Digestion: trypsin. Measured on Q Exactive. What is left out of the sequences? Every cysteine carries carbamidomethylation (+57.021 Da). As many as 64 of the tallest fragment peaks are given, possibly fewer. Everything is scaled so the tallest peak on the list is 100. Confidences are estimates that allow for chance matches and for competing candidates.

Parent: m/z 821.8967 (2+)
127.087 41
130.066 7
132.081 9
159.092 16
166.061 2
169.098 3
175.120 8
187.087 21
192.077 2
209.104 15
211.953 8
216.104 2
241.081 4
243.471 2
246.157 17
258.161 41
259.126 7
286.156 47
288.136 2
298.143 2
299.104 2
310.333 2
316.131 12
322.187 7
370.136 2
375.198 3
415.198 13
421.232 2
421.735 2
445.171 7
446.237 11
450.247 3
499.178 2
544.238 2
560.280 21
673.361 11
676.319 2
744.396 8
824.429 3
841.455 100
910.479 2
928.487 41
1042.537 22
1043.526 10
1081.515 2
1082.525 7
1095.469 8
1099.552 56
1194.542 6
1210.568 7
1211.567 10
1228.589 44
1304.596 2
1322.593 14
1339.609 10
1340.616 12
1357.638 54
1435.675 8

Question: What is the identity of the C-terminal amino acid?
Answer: Arginine [R].

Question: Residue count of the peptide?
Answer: It has 15 residues.

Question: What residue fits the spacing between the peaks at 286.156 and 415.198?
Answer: The residue matching the gap of 129.042 is glutamate (E), residue mass 129.043.

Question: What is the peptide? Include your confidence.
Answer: VWEEGNSPALNAEAR
P(correct): 99%
Lower-ranked matches: n/a

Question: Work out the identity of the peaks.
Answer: 175.120 [y1], 246.157 [y2], 375.198 [y3], 446.237 [y4], 560.280 [y5], 673.361 [y6], 744.396 [y7], 841.455 [y8], 421.232 [y8++], 928.487 [y9], 1042.537 [y10], 1099.552 [y11], 1228.589 [y12], 1357.638 [y13], 286.156 [b2], 415.198 [b3], 544.238 [b4], 824.429 [y8-NH3], 910.479 [y9-H2O], 1082.525 [y11-NH3], 1211.567 [y12-NH3], 1340.616 [y13-NH3], 258.161 [a2], 169.098 [internal PA], 288.136 [internal WE-CO], 316.131 [internal WE], 445.171 [internal WEE], 159.092 [Imm-W], 421.735 [y8++ isotope]

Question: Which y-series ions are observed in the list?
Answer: y1, y2, y3, y4, y5, y6, y7, y8, y9, y10, y11, y12 and y13.

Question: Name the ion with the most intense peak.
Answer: The ion y8 accounts for m/z 841.455: the last 8 residues (PALNAEAR), charge 1+.

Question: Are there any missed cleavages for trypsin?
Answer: There are none.